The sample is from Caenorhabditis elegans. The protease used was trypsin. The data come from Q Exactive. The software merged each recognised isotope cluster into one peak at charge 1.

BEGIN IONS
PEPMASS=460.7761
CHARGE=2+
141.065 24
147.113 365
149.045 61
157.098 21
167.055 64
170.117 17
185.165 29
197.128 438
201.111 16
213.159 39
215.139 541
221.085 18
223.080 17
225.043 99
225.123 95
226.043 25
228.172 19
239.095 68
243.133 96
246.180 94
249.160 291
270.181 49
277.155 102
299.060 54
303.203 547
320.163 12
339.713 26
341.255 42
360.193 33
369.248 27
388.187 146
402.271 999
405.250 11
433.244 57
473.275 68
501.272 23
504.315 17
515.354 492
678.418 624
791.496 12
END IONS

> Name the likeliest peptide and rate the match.
ELYIVGVK [99%]

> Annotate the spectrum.
y4 = 402.271, y6 = 678.418, y3 = 303.203, a2 = 215.139, y5 = 515.354, y1 = 147.113, int. LY-CO = 249.160, b3-H2O = 388.187, int. LY = 277.155, b2 = 243.133, b2-H2O = 225.123, y2 = 246.180, int. YIVG = 433.244, int. IVG = 270.181, int. IV = 213.159, int. IV-CO = 185.165, int. IVGV = 369.248, y6++ = 339.713, b4-H2O = 501.272, int. VG = 157.098, y2-H2O = 228.172, y7 = 791.496

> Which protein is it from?
Small ribosomal subunit protein eS7 (rps-7, Q23312), residues 42 to 49.

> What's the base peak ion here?
It is y4 at m/z 402.271: the last 4 residues (VGVK), charge 1+.

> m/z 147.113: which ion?
Ion: y1. m/z: 147.113. Corresponds to the last residue (K), charge 1+.